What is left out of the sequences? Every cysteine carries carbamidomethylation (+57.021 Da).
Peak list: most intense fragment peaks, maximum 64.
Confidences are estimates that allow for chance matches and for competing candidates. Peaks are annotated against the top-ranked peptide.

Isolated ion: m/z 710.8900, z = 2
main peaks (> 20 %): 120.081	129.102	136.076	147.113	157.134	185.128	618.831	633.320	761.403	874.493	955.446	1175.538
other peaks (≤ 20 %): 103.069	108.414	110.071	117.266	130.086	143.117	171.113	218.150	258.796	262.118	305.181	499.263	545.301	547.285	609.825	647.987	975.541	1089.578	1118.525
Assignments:
y1: 147.11
y2: 218.15
y3: 305.18
y6: 633.32
y7: 761.40
y8: 874.49
y9: 975.54
y10: 1089.58
y10^2+: 545.30
y11^2+: 618.83
b2: 185.13
b5: 547.29
y1-H2O: 129.10
y1-NH3: 130.09
y11-H2O^2+: 609.83
a2: 157.13
internal FN: 262.12
immonium F: 120.08
Assignment: ALFNTLKEQASAK
Estimated confidence: 0.90
Monoisotopic mass: 1419.7722 Da; Mass error: -4.7 ppm; Backbone bonds with an ion: 9 of 12; Protein's organism: Homo sapiens; Observed mass: 1419.765 Da

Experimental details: The sample was obtained from Homo sapiens. The digest was prepared with trypsin. The instrument used was Q Exactive HF.